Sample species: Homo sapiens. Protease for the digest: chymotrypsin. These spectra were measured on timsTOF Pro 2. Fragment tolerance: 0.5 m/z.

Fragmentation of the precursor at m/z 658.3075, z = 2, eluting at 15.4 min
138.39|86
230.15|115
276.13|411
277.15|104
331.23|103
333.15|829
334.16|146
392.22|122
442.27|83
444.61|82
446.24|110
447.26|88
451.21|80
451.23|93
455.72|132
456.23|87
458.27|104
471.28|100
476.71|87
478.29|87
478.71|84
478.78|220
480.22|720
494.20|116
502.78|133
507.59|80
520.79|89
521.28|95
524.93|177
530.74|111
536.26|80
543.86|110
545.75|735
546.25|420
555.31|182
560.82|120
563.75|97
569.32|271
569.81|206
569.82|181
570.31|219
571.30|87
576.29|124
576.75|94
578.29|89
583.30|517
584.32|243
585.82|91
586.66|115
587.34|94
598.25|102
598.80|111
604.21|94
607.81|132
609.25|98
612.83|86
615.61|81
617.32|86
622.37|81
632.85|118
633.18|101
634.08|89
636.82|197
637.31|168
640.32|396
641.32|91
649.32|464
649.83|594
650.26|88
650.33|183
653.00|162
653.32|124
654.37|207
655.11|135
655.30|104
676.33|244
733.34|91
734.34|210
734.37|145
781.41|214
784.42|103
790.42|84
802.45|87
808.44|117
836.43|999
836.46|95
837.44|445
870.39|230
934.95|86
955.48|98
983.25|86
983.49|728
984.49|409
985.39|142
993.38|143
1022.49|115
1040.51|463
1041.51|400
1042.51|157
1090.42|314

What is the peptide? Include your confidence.
TTKDHGPVFGPC[Carbamidomethyl]
Chance of being right: 99%
Alternatives: nothing close

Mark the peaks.
276.13 is y2; 333.15 is y3; 480.22 is y4; 676.33 is y6; 733.34 is y7; 870.39 is y8; 985.39 is y9; 607.81 is y11++; 331.23 is b3; 446.24 is b4; 583.30 is b5; 640.32 is b6; 836.43 is b8; 983.49 is b9; 1040.51 is b10; 1022.49 is b10-H2O; 555.31 is a5; 649.32 is parent-H2O++; 584.32 is b5 isotope; 641.32 is b6 isotope; 984.49 is b9 isotope